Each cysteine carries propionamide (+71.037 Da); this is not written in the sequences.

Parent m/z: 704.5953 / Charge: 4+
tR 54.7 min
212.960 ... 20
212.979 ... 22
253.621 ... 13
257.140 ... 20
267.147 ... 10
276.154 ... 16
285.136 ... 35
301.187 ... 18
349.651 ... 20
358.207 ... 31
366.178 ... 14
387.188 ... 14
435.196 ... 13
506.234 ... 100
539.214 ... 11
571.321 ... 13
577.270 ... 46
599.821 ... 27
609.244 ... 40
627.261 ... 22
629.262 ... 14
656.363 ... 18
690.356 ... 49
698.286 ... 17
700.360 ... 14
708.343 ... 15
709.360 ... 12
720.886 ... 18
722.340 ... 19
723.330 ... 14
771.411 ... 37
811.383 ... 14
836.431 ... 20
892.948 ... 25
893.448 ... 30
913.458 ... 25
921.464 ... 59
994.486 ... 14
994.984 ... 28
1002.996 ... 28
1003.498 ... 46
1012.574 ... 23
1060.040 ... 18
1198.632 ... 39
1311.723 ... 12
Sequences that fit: {"H(ox)IDCAAIYGNETEIGEALKENVGPGK": "fair, 70%", "another sequence or form": "speculative, 30%"}
Neutral mass: 2814.352 Da
Fragment assignments:
* 267.15 = b2
* 301.19 = y3
* 349.65 = b6^2+
* 358.21 = y4
* 571.32 = y6
* 599.82 = y12^2+
* 609.24 = b5-H2O
* 627.26 = b5
* 629.26 = b11-NH3^2+
* 656.36 = y13^2+
* 698.29 = b6
* 700.36 = y7
* 720.89 = y14^2+
* 771.41 = y15^2+
* 811.38 = b7
* 892.95 = y17^2+
* 893.45 = y17^2+ isotope
* 921.46 = y18^2+
* 994.49 = y19-NH3^2+
* 994.98 = y19-NH3^2+ isotope
* 1003.00 = y19^2+
* 1003.50 = y19^2+ isotope
* 1012.57 = y10
* 1198.63 = y12
* 1311.72 = y13

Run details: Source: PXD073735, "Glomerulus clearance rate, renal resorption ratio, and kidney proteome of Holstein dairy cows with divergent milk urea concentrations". The biological source of the sample is Bos taurus. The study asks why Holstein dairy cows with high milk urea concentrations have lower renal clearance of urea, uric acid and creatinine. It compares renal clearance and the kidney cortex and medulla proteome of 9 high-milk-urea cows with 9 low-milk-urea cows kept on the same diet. For digestion, trypsin was used. The mass spectrometer used for acquisition was Q Exactive HF.